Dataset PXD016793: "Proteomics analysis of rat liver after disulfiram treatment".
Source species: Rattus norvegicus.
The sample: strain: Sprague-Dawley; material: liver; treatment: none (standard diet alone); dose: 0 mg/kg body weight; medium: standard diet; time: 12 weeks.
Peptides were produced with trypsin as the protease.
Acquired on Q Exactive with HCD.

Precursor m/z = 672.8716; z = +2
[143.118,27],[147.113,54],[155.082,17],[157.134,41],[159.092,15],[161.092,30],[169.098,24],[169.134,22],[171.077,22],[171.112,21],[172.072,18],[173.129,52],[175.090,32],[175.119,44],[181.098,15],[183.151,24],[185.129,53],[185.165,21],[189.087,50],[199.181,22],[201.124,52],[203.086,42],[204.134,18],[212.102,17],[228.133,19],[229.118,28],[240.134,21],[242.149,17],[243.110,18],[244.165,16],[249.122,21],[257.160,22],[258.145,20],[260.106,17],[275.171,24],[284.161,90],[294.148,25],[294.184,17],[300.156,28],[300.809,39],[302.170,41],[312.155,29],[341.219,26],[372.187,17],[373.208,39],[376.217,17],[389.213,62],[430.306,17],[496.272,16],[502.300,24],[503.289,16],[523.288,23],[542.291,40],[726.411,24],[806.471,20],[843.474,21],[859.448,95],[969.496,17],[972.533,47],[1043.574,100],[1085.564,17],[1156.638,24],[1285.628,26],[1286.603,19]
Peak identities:
- 147.113: y1
- 161.092: a2
- 171.077: b2-H2O
- 189.087: b2
- 257.160: y2-H2O
- 258.145: y2-NH3
- 275.171: y2
- 284.161: b3-H2O
- 300.156: int(AID)
- 302.170: b3
- 341.219: int(IIN)
- 372.187: y3-NH3
- 373.208: b4
- 389.213: y3
- 502.300: y4
- 726.411: y6-H2O
- 859.448: y7
- 972.533: y8
- 1043.574: y9
Call: TSIAIDT(fo)IINQK
ID confidence: good, 85%
Molecular formula: C58H101N15O21
Matched intensity: 42%
Cleavages seen: 8 of 11